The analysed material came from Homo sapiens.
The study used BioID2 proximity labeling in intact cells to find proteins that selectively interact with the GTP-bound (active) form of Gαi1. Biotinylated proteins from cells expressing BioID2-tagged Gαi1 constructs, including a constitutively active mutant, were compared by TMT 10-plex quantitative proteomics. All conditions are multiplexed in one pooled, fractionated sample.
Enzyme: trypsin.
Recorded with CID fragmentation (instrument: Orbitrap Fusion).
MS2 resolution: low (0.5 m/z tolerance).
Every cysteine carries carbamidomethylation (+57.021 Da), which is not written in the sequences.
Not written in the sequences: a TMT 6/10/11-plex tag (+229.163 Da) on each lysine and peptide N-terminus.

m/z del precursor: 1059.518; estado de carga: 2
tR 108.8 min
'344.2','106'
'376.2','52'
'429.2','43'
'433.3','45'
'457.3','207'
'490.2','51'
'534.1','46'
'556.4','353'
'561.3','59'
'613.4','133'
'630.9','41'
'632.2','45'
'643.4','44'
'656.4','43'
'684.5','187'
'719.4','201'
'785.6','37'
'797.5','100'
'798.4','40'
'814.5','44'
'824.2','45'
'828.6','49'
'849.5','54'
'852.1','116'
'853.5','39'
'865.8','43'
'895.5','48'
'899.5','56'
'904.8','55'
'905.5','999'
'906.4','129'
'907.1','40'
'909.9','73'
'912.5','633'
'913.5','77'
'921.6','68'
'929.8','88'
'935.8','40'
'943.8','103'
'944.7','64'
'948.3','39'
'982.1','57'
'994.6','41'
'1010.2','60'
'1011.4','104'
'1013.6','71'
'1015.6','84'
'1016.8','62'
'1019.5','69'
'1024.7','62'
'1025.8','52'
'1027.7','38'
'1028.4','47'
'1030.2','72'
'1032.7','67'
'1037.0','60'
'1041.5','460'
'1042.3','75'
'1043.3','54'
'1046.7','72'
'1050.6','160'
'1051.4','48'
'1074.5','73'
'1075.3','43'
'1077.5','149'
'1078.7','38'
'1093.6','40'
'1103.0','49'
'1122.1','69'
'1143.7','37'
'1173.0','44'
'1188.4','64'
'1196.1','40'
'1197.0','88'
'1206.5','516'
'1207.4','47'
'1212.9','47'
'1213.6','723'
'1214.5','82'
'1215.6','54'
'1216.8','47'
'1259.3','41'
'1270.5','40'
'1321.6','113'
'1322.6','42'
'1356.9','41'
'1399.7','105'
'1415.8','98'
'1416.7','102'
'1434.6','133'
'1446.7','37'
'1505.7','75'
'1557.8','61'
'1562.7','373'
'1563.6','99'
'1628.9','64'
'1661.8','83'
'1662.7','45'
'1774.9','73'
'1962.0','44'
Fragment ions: 433.3 y5, 490.2 y6, 561.3 y7, 632.2 y8, 719.4 y9, 905.5 y11, 1077.5 y13, 1206.5 y14, 1321.6 y15, 1434.6 y16, 1505.7 y17, 1562.7 y18, 1661.8 y19, 1774.9 y20, 344.2 b1, 457.3 b2, 556.4 b3, 613.4 b4, 684.5 b5, 797.5 b6, 912.5 b7, 1041.5 b8, 1213.6 b10, 1270.5 b11, 1399.7 b12, 1557.8 b14, 1628.9 b15, 1188.4 y14-H2O, 1416.7 y16-H2O, 895.5 b7-NH3, 1024.7 b8-NH3, 656.4 a5, 1013.6 a8, 1050.6 precursor-H2O 2+, 798.4 b6 13C, 906.4 y11 13C, 913.5 b7 13C, 1025.8 b8-NH3 13C, 1078.7 y13 13C, 1207.4 y14 13C, 1214.5 b10 13C, 1322.6 y15 13C, 1563.6 y18 13C, 1662.7 y19 13C
ID: NLVGALDEGDGESAAGSGGGR [99%]
PTMs: only the fixed ones; Formula: C82[13C]4H141N26[15N]O35; Calculated mass: 2117.0188 Da; Bond coverage: 15 of 20; Protein: Ankyrin repeat domain-containing protein SOWAHC (SOWAHC, Q53LP3); Residues: 392-412; Observed mass: 2117.021 Da; Residues whose order the peaks leave open: G9-D10, S17-R21